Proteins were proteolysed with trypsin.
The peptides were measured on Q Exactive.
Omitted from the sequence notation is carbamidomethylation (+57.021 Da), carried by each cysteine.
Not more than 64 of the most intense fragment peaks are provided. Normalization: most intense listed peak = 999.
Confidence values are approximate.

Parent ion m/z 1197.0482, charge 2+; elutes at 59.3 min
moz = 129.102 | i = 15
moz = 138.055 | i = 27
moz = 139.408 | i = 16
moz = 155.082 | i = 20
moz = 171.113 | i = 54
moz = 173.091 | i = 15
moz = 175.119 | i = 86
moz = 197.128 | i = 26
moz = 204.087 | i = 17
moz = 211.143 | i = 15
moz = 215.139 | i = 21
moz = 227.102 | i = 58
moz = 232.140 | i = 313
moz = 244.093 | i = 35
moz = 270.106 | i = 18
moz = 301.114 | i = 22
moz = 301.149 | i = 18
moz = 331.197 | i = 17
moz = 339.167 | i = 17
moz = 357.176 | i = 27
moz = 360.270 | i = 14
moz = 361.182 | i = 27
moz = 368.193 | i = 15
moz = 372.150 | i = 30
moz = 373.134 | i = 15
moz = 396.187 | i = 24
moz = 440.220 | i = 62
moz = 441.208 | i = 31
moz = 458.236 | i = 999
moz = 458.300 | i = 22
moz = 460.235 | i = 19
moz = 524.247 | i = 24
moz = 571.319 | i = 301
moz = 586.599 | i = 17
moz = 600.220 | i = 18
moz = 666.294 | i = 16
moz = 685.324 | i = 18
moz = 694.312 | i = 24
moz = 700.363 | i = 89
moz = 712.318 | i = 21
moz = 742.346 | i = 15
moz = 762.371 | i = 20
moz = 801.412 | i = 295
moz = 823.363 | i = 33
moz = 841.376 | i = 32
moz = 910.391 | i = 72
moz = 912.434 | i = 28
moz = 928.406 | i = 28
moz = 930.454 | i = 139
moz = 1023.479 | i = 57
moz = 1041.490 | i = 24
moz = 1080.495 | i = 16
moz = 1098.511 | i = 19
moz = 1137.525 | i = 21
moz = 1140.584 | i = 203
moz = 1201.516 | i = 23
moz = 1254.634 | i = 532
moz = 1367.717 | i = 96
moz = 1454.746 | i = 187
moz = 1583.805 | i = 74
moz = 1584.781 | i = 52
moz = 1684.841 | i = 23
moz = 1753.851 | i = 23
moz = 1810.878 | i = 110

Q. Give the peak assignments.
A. 155.082: GP internal, 171.113: b2, 175.119: y1, 211.143: PL internal, 227.102: PE internal, 232.140: y2, 244.093: GAD internal, 301.114: GADG internal, 339.167: b4-H2O, 357.176: b4, 361.182: y3, 396.187: b5-H2O, 441.208: y4-NH3, 458.236: y4, 524.247: b7-H2O, 571.319: y5, 700.363: y6, 801.412: y7, 841.376: b10-H3PO4, 912.434: y8-H2O, 928.406: b11-H3PO4, 930.454: y8, 1041.490: b12-H3PO4, 1098.511: b13-H3PO4, 1140.584: y10, 1254.634: y12, 1367.717: y13, 1454.746: y14, 1583.805: y15, 1684.841: y16, 1753.851: y17-H3PO4, 1810.878: y18-H3PO4

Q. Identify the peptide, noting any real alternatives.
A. LGADGAGS[+79.9663]TESLGGPLETELPEGR (prob. 0.98)

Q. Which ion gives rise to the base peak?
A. The peak at m/z 458.236 belongs to y4, i.e. the last 4 residues (PEGR), charge 1+.

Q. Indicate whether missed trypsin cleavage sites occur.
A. Zero missed sites.